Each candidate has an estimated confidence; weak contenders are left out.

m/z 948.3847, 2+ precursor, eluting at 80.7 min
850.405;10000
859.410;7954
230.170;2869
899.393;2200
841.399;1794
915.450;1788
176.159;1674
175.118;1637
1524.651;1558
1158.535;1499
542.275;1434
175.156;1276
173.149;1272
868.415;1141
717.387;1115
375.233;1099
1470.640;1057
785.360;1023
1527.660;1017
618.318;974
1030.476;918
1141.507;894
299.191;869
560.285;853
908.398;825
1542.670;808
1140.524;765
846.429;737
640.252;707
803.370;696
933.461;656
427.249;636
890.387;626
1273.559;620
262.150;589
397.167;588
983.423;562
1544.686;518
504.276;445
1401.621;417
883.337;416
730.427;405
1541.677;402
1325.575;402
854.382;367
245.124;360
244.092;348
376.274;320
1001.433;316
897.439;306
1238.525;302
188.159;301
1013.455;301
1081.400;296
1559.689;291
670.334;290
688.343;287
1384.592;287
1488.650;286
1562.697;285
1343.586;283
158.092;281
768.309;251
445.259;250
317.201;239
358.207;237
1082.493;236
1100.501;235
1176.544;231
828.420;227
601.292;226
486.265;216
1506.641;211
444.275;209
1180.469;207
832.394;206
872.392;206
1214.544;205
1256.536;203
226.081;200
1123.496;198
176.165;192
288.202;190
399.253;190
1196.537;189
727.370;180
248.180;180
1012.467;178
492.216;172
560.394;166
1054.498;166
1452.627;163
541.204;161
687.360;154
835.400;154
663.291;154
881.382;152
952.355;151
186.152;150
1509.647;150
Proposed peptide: [TMT6plex]-S[Phospho]QDQDS[Phospho]EVNELSR (secure)
Calculated mass: 1894.7550 Da
Share of listed intensity explained: 34%
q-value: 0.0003
Measured neutral mass: 1894.755 Da
Stretches of unproven order: Q2-D3
Ion assignments: 230.170 (intact tag), 899.393 (precursor-H3PO4++), 915.450 (y8-H3PO4), 175.118 (y1), 1158.535 (y10-H3PO4), 542.275 (b3-H3PO4), 717.387 (y6), 375.233 (y3), 785.360 (b5-H3PO4), 618.318 (y5), 1030.476 (y9-H3PO4), 846.429 (y7), 640.252 (b3), 427.249 (b2-H3PO4), 1273.559 (y11-H3PO4), 262.150 (y2), 397.167 (b1), 504.276 (y4), 1401.621 (y12-H3PO4), 883.337 (b5), 245.124 (y2-NH3), 1081.400 (b7-H3PO4), 670.334 (b4-H3PO4), 158.092 (y1-NH3), 768.309 (b4), 358.207 (y3-NH3), 828.420 (y7-H2O), 601.292 (y5-NH3), 486.265 (y4-H2O), 1180.469 (b8-H3PO4), 952.355 (b6-H3PO4)

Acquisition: Sample: Homo sapiens. Recorded for this sample: material: cells; medium: IMDM with GlutaMAX and 10% fetal bovine serum; extract: pSer/pThr phosphopeptides (Ti4+-IMAC). The proteins were cleaved with trypsin. Mass spectrometer Q Exactive Plus, fragmentation HCD.